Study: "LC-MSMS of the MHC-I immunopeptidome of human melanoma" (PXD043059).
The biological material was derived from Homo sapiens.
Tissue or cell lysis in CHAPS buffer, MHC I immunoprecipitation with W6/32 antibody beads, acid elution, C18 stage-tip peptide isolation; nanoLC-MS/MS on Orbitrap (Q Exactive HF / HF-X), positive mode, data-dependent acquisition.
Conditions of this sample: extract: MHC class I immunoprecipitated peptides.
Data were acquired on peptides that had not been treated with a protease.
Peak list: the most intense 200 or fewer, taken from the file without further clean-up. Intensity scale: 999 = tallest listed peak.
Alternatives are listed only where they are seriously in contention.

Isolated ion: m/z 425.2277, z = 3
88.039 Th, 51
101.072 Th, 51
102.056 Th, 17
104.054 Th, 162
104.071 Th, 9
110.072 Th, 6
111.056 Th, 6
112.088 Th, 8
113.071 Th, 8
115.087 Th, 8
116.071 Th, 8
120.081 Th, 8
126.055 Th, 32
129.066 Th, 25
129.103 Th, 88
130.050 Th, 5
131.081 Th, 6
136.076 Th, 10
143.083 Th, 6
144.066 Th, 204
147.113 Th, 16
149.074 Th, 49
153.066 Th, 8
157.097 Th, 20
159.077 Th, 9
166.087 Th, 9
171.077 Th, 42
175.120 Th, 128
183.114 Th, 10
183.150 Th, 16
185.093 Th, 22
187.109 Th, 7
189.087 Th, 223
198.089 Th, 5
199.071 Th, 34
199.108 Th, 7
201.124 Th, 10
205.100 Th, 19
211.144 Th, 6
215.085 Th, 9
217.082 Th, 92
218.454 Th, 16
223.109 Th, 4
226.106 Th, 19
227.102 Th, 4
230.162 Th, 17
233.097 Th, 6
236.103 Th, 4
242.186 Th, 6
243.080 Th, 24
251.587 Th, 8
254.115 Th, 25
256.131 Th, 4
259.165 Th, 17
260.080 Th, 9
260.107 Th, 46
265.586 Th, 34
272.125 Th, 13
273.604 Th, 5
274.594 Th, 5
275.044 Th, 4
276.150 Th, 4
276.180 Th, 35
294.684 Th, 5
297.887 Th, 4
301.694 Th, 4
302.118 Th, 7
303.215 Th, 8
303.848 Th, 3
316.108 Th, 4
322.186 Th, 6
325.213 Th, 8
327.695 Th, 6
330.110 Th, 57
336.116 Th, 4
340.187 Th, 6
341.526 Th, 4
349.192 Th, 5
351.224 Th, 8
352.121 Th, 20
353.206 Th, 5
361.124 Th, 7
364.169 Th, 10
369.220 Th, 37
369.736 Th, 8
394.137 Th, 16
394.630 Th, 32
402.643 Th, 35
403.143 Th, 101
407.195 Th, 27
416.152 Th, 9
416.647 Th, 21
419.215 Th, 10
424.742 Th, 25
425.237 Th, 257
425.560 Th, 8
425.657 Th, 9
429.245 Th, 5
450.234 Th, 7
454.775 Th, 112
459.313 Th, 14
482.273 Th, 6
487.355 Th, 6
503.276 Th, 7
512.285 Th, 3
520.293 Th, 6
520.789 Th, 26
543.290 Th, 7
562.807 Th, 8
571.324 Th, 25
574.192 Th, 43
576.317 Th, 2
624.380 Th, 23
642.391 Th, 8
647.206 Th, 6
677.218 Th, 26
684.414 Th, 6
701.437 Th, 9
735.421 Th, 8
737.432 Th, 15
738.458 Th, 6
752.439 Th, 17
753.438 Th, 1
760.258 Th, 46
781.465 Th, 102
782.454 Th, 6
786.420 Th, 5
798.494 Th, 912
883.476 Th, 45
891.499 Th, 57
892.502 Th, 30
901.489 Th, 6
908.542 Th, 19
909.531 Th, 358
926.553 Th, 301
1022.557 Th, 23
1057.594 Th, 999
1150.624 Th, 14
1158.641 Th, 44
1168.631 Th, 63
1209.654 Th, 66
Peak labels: 88.039 (a1+), 101.072 (imm Q), 102.056 (imm E), 104.054 (imm M), 112.088 (imm R-NH3), 175.120 (y1+), 183.150 (internal-PI-CO), 189.087 (a2+), 199.071 (b2-H2O+), 205.100 (internal-TM-CO), 211.144 (internal-PI), 215.085 (internal-TM-H2O), 217.082 (b2+), 230.162 (y3++), 233.097 (internal-TM), 260.107 (internal-MQ), 294.684 (y4++), 303.215 (y2+), 330.110 (b3-H2O+), 340.187 (internal-PIE), 351.224 (y5++), 353.206 (y8+++), 454.775 (y7-H2O++), 459.313 (y3+), 520.293 (y8-H2O++), 520.789 (y8-NH3++), 624.380 (internal-PIERK), 684.414 (y5-NH3+), 701.437 (y5+), 781.465 (y6-NH3+), 798.494 (y6+), 908.542 (y7-H2O+), 909.531 (y7-NH3+), 926.553 (y7+), 1057.594 (y8+), 1158.641 (y9+)
Putative peptide: DTMQPIERKR
Confidence: 99%
PTMs: none
Calculated mass: 1272.6609 Da
Error: +0.3 ppm
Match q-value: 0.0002
From protein: Intersectin-2 (ITSN2, Q9NZM3)
Location: 1201-1210
Protein's organism: Homo sapiens
Residues the ladder does not order: none